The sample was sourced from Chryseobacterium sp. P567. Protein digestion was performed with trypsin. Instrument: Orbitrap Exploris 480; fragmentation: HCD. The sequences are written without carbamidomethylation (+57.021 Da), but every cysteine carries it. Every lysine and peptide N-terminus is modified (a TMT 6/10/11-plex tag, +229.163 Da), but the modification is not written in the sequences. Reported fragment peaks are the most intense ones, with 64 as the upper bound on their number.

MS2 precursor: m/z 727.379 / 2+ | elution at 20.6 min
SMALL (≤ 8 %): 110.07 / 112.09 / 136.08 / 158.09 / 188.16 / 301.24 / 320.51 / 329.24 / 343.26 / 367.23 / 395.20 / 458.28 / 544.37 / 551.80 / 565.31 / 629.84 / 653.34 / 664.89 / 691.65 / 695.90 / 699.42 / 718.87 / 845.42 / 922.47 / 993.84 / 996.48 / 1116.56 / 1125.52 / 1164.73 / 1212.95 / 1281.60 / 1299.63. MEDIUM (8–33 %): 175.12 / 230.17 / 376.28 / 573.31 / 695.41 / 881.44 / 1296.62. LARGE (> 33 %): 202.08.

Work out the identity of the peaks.
175.12 y1 +R, 395.20 y3 +GY, 881.44 y8, 996.48 y9 +N(deam), 1125.52 y10 +E, 329.24 b1 +V, 458.28 b2 +E, 573.31 b3 +N(deam), 845.42 b6 +GNT, 1116.56 b9 +ITG, 158.09 y1-NH3, 301.24 a1, 718.87 p-NH3 2+, 112.09 Imm-R-NH3, 136.08 Imm-Y, 230.17 intact tag

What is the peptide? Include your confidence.
VEN(deam)GNTITGYR - 99%